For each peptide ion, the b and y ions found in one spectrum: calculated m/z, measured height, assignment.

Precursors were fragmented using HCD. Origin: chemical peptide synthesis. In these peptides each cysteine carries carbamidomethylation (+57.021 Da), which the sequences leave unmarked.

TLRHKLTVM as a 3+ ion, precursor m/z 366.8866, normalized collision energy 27
749.478 -> 78 [b6+]
636.394 -> 136 [b5+]
591.353 -> 13 [y5+]
508.299 -> 138 [b4+]
499.302 -> 30 [y8++]
475.301 -> 786 [b8++]
442.760 -> 12 [y7++]
425.767 -> 454 [b7++]
375.243 -> 199 [b6++]
371.240 -> 99 [b3+]
318.701 -> 153 [b5++]
254.653 -> 30 [b4++]
249.127 -> 23 [y2+]
215.139 -> 56 [b2+]
150.058 -> 1000 [y1+]

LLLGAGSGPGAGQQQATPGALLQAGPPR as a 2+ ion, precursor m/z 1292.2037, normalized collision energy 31
1972.036 -> 20 [y21+]
1915.014 -> 35 [y20+]
1817.962 -> 15 [y19+]
1760.940 -> 31 [y18+]
1689.903 -> 151 [y17+]
1632.882 -> 30 [y16+]
1507.786 -> 48 [b17+]
1504.823 -> 109 [y15+]
1406.739 -> 23 [b16+]
1376.765 -> 131 [y14+]
1335.702 -> 18 [b15+]
1248.706 -> 209 [y13+]
1207.643 -> 32 [b14+]
1179.120 -> 14 [y26++]
1177.669 -> 264 [y12+]
1122.578 -> 26 [y25++]
1094.067 -> 13 [y24++]
1079.584 -> 36 [b13+]
1076.621 -> 1000 [y11+]
1058.548 -> 36 [y23++]
1030.038 -> 15 [y22++]
986.522 -> 126 [y21++]
979.568 -> 39 [y10+]
958.011 -> 235 [y20++]
951.526 -> 12 [b12+]
922.547 -> 38 [y9+]
894.504 -> 63 [b11+]
851.510 -> 84 [y8+]
823.467 -> 24 [b10+]
738.426 -> 141 [y7+]
669.393 -> 27 [b8+]
625.342 -> 176 [y6+]
612.372 -> 13 [b7+]
525.340 -> 14 [b6+]
497.283 -> 207 [y5+]
468.318 -> 16 [b5+]
426.246 -> 281 [y4+]
397.281 -> 16 [b4+]
369.224 -> 167 [y3+]
340.259 -> 7 [b3+]
272.172 -> 35 [y2+]
227.175 -> 47 [b2+]
175.119 -> 30 [y1+]

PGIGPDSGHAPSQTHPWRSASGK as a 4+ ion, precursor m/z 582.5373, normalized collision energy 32
1030.488 -> 103 [y20++]
953.451 -> 53 [y18++]
888.469 -> 457 [y8+]
852.422 -> 82 [y16++]
823.911 -> 167 [y15++]
791.416 -> 70 [y7+]
755.381 -> 350 [y14++]
744.030 -> 333 [y22+++]
725.023 -> 166 [y21+++]
719.863 -> 799 [y13++]
687.328 -> 1000 [y20+++]
681.320 -> 175 [b8+]
671.337 -> 119 [y12++]
668.321 -> 301 [y19+++]
597.628 -> 194 [y17+++]
549.610 -> 92 [y15+++]
537.267 -> 115 [b6+]
513.267 -> 78 [y9++]
480.244 -> 116 [y13+++]
449.235 -> 47 [y5+]
444.738 -> 246 [y8++]
409.693 -> 477 [b9++]
325.187 -> 61 [b4+]
268.166 -> 165 [b3+]
204.134 -> 55 [y2+]
155.081 -> 495 [b2+]
147.113 -> 106 [y1+]

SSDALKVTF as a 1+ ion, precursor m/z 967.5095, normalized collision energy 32
802.430 -> 194 [b8+]
701.383 -> 837 [b7+]
602.314 -> 103 [b6+]
494.297 -> 251 [y4+]
474.219 -> 606 [b5+]
361.135 -> 1000 [b4+]
290.098 -> 308 [b3+]

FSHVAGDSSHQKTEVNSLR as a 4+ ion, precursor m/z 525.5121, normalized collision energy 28
946.532 -> 43 [y8+]
864.437 -> 98 [y16++]
818.437 -> 87 [y7+]
814.903 -> 353 [y15++]
805.882 -> 43 [b15++]
779.384 -> 341 [y14++]
756.347 -> 116 [b14++]
750.874 -> 56 [y13++]
717.389 -> 157 [y6+]
714.321 -> 338 [b7+]
693.360 -> 102 [y12++]
651.324 -> 832 [y18+++]
649.844 -> 145 [y11++]
641.302 -> 106 [b12++]
622.314 -> 505 [y17+++]
606.328 -> 307 [y10++]
604.615 -> 33 [b17+++]
588.346 -> 357 [y5+]
576.627 -> 514 [y16+++]
543.604 -> 708 [y15+++]
542.272 -> 102 [b5+]
537.799 -> 182 [y9++]
537.590 -> 248 [b15+++]
519.925 -> 1000 [y14+++]
504.567 -> 147 [b14+++]
489.278 -> 830 [y4+]
473.769 -> 38 [y8++]
471.235 -> 273 [b4+]
462.576 -> 710 [y12+++]
433.565 -> 85 [y11+++]
404.555 -> 267 [y10+++]
375.235 -> 319 [y3+]
372.167 -> 403 [b3+]
288.203 -> 30 [y2+]
235.108 -> 113 [b2+]
175.119 -> 57 [y1+]